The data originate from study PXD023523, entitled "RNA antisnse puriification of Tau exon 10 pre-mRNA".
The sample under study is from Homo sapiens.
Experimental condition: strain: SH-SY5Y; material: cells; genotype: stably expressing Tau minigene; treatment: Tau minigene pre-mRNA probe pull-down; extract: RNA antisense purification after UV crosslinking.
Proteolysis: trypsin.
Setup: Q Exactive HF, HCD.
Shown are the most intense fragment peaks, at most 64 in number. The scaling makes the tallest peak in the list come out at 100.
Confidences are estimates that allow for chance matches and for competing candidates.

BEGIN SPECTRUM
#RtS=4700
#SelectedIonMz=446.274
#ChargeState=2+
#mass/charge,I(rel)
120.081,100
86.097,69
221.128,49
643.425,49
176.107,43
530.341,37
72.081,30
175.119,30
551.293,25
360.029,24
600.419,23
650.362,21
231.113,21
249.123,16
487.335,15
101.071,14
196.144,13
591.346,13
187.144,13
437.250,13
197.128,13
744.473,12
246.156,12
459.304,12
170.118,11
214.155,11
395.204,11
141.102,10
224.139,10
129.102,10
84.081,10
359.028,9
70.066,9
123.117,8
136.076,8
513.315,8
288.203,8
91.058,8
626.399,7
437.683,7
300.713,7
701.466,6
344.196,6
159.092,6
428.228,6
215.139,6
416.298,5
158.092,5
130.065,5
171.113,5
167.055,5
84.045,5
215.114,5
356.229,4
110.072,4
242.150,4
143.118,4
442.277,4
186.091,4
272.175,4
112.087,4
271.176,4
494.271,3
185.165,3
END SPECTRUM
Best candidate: FTLAK[Carbamyl]IR [90%]
Modified residues: carbamylation on K5
Bonds covered: 6 of 6
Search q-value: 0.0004
Protein: Small ribosomal subunit protein uS4 (RPS9, P46781)
Residues: 48-54
Organism: Homo sapiens
Order not fixed by the main ion series: none
Peak labels:
| m/z | ion |
|---|---|
| 120.08 | Imm-F |
| 86.10 | Imm-L/I |
| 221.13 | a2 |
| 643.43 | y5 |
| 530.34 | y4 |
| 175.12 | y1 |
| 231.11 | b2-H2O |
| 249.12 | b2 |
| 187.14 | internal TL-CO |
| 197.13 | internal TL-H2O |
| 744.47 | y6 |
| 459.30 | y3 |
| 513.32 | y4-NH3 |
| 288.20 | y2 |
| 626.40 | y5-NH3 |
| 344.20 | b3-H2O |
| 215.14 | internal TL |
| 158.09 | y1-NH3 |
| 356.23 | internal LAK[Carbamyl] |
| 442.28 | y3-NH3 |
| 112.09 | Imm-R-NH3 |
| 271.18 | y2-NH3 |